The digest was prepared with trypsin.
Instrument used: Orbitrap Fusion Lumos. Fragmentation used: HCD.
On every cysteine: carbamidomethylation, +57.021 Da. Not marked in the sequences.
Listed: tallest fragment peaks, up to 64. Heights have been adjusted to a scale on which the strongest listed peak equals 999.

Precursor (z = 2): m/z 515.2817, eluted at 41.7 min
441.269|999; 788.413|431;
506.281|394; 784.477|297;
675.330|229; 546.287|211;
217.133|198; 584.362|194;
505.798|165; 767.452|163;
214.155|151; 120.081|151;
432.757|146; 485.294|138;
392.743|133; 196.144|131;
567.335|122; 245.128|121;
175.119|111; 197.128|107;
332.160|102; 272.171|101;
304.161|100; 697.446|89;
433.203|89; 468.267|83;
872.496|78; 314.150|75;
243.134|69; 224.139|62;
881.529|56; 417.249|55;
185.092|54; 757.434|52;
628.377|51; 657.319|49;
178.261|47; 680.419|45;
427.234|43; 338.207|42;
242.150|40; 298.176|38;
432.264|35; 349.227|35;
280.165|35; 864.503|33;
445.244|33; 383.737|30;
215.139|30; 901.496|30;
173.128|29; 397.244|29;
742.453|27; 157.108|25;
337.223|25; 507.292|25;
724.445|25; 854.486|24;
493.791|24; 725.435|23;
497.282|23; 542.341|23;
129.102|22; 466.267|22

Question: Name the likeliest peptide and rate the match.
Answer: QILELEER
Posterior probability: 90%

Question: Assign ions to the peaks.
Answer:
175.12 y1
304.16 y2
433.20 y3
546.29 y4
675.33 y5
788.41 y6
901.50 y7
242.15 b2
157.11 y1-H2O
657.32 y5-H2O
224.14 b2-H2O
337.22 b3-H2O
338.21 b3-NH3
466.27 b4-H2O
214.16 a2
506.28 prec-H2O++

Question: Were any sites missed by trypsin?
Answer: Zero missed sites.

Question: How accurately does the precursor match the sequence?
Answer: Calculated m/z 515.2824 implies an error of -1.3 ppm.